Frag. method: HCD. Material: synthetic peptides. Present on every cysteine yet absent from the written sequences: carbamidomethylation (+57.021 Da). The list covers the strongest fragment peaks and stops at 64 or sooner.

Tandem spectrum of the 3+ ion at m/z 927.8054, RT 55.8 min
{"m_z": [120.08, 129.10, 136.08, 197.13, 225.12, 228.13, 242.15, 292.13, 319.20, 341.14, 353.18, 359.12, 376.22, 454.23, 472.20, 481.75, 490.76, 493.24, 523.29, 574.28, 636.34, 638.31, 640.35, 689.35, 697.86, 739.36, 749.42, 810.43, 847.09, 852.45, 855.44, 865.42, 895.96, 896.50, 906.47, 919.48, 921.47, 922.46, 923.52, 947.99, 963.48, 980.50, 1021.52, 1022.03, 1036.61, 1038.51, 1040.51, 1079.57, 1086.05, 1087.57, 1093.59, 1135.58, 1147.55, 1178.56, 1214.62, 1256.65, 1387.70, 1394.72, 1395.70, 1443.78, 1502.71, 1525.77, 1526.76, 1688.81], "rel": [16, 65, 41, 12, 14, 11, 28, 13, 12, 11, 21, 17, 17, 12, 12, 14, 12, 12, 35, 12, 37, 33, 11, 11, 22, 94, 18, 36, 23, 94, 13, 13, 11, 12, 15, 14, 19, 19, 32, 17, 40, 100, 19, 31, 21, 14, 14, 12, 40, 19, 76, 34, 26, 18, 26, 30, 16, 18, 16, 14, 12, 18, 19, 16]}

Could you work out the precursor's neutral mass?
Applying (m/z − 1.00728) × 3 yields 2780.394 Da.

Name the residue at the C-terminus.
The residue is lysine (K).

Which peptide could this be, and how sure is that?
  DLKPENILLNEDMYIQITDFGTAK (secure)

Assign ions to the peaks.
319.20: y3, 376.22: y4, 523.29: y5, 638.31: y6, 739.36: y7, 852.45: y8, 980.50: y9, 490.76: y9++, 1093.59: y10, 1256.65: y11, 1387.70: y12, 1502.71: y13, 810.43: b7, 923.52: b8, 1036.61: b9, 640.35: b11++, 1394.72: b12, 697.86: b12++, 1525.77: b13, 1688.81: b14, 1022.03: b17++, 129.10: y1-H2O, 963.48: y9-NH3, 481.75: y9-H2O++, 689.35: b12-NH3++, 228.13: internal NI, 242.15: internal IQ, 341.14: internal PEN, 359.12: internal NED, 454.23: internal PENI, 472.20: internal LNED, 120.08: imm(F), 136.08: imm(Y), 1526.76: b13 13C